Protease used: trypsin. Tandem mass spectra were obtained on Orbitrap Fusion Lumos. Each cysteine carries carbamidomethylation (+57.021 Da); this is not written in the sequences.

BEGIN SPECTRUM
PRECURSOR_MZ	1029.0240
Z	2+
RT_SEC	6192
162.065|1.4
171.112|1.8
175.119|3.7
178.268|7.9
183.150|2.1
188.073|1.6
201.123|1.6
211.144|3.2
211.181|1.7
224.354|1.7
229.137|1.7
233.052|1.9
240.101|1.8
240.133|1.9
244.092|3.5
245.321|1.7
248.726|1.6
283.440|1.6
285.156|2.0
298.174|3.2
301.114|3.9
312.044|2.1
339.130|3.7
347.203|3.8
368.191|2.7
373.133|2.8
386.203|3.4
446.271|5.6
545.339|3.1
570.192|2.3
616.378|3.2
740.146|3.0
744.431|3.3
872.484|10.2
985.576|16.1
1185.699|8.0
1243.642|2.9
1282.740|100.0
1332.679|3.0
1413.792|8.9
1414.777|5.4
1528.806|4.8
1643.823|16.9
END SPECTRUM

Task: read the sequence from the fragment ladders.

The precursor is at m/z 1029.0240, its charge is 2+, and its neutral mass is 2056.033 Da.

The y ions, taken from the C-terminus, build up from water plus a proton (19.018):
y1 175.119: +156.101 = R
y3 347.203: +172.084 = a gap consistent with A + T
y4 446.271: +99.068 = V
y5 545.339: +99.068 = V
y6 616.378: +71.039 = A
y7 744.431: +128.053 = Q
y8 872.484: +128.053 = Q
y9 985.576: +113.092 = L/I
y11 1185.699: +200.123 = a gap consistent with L/I + S, or T + V
y12 1282.740: +97.041 = P
y13 1413.792: +131.052 = M
y14 1528.806: +115.014 = D
y15 1643.823: +115.017 = D
Whole peptide (MH+) minus the last y ion: 413.22 = residues not identified by this step

b-ion series, N-terminus onward, starting at 1.007 (a proton):
b ion 244.092: +243.085 = a gap consistent with D + Q, or E + N, or G + W
b ion 301.114: +57.022 = G

Joining the ladders at b 301.114 and y 1643.823: 113.11 = L/I

Together the steps give <243.085>GLDDMP<200.123>LQQAVV<172.084>R, with each open stretch written as its mass. Mass does not tell L from I, so L stands for either.

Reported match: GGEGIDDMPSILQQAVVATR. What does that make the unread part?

Gap 243.085 -> GGE (243.086)
Gap 200.123 -> SI (200.116)
Gap 172.084 -> AT (172.085)
The peptide's calculated mass is 2056.026 Da.

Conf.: 99%
Peaks accounted for: int(GI) at 171.11, y1 at 175.12, int(SI) at 201.12, b3 at 244.09, int(PSI) at 298.17, b4 at 301.11, y3 at 347.20, y4 at 446.27, y5 at 545.34, y6 at 616.38, y7 at 744.43, y8 at 872.48, y9 at 985.58, y11 at 1185.70, y12 at 1282.74, y13 at 1413.79, y14 at 1528.81, y15 at 1643.82